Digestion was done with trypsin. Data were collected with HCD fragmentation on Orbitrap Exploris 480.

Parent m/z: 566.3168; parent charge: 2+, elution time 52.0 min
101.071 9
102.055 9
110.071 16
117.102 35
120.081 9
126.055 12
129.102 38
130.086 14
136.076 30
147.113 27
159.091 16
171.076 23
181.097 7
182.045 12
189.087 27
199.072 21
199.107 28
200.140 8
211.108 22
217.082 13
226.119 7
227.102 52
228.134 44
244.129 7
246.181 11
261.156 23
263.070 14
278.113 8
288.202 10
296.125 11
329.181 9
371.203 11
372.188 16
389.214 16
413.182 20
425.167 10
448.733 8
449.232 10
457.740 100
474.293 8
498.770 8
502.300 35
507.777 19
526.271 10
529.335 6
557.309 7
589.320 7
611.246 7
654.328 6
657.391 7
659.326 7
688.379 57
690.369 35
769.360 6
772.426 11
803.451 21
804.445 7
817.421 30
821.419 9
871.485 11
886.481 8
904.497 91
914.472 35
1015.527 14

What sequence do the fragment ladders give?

At charge 2+, a precursor m/z of 566.3168 gives a neutral mass of 1130.619 Da.

y series, read from the C-terminus, beginning at water plus a proton (19.018):
y1 147.113: +128.095 = K
y2 246.181: +99.068 = V
y4 474.293: +228.112 = a gap, perhaps D + L/I, or E + V, or M + P
y5 589.320: +115.027 = D
y6 690.369: +101.049 = T
y7 803.451: +113.082 = L/I
y8 904.497: +101.046 = T
Taking the last y ion from MH+ leaves 227.13 = a gap, perhaps A + R, or L/I + N, or Q + V

Starting from a proton (1.007), the b series reads from the N-terminus:
b2 228.134: +227.127 = a gap, perhaps A + R, or L/I + N, or Q + V
b3 329.181: +101.047 = T

The steps fix <227.127>TLTD<228.112>VK, where a mass stands for residues that they leave open. Each L may be isoleucine.

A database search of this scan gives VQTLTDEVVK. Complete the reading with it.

VQ weighs 227.127, for the gap of 227.127.
EV weighs 228.111, for the gap of 228.112.
Its calculated mass is 1130.618 Da, and the precursor gives 1130.619.

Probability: 0.99
Fragment assignments:
ion	m/z
Q immonium	101.071
E immonium	102.055
y1-H2O	129.102
y1-NH3	130.086
y1	147.113
a2	200.140
b2-NH3	211.108
b2	228.134
y2	246.181
b3	329.181
y4	474.293
y9-H2O++	507.777
prec-H2O++	557.309
y5	589.320
y6	690.369
y7	803.451
y8-H2O	886.481
y8	904.497
y9-NH3	1015.527
Probable co-eluting peptide: ESPEWLQNK [z=2] - b2 217.082, y2 261.156, y3 389.214, y4 502.300, y5 688.379, y6 817.421, y7 914.472